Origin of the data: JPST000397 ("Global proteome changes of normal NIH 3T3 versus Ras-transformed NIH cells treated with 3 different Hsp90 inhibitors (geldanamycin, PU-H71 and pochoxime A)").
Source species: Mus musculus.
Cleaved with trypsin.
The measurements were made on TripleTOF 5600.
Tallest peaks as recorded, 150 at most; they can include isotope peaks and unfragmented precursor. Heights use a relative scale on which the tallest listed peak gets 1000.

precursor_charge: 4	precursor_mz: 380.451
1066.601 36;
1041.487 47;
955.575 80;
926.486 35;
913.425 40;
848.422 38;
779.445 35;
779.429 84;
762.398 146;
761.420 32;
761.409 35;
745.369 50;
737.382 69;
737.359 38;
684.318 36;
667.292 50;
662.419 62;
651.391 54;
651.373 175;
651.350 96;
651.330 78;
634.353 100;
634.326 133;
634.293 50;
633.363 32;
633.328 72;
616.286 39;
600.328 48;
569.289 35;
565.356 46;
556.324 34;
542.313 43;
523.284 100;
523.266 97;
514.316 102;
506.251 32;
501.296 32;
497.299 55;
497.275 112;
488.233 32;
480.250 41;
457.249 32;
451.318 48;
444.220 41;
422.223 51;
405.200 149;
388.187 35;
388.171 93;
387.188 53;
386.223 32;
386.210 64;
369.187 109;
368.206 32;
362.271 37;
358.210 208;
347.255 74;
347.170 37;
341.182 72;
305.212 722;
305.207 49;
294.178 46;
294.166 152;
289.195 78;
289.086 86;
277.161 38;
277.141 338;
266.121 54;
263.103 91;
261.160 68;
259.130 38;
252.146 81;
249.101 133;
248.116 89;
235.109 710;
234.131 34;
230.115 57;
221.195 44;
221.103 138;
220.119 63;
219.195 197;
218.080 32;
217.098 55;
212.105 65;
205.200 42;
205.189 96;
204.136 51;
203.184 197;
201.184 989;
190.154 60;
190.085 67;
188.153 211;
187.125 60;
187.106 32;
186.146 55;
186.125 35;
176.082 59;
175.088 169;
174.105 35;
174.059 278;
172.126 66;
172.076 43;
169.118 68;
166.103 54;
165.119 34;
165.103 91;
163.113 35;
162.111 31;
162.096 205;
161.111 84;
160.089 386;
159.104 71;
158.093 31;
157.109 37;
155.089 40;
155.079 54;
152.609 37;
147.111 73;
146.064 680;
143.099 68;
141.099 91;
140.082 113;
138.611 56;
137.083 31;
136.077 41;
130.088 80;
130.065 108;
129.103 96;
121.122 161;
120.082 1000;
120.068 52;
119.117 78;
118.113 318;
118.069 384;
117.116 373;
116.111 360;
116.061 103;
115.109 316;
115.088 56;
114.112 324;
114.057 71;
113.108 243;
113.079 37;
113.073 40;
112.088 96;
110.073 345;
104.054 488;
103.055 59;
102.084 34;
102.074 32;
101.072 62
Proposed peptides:
1. [Acetyl]-MDFQHRPGGK[iTRAQ8plex]: confident, 98%
PTMs: acetylation on the N-terminus and an iTRAQ 8-plex tag on K10 | Protein's organism: Mus musculus | Neutral mass: 1517.775 Da | Residues the ladder does not order: H5-R6
Fragment assignments: 451.318 -> y1; 565.356 -> y3; 662.419 -> y4; 955.575 -> y6; 542.313 -> y7²⁺; 174.059 -> b1; 289.086 -> b2; 1066.601 -> y7-NH3; 146.064 -> a1; 101.072 -> immonium Q; 104.054 -> immonium M; 110.073 -> immonium H; 112.088 -> immonium R-NH3; 305.212 -> cleaved tag; 113.108 -> reporter ion; 114.112 -> reporter ion; 115.109 -> reporter ion; 116.111 -> reporter ion; 117.116 -> reporter ion; 118.113 -> reporter ion; 119.117 -> reporter ion; 121.122 -> reporter ion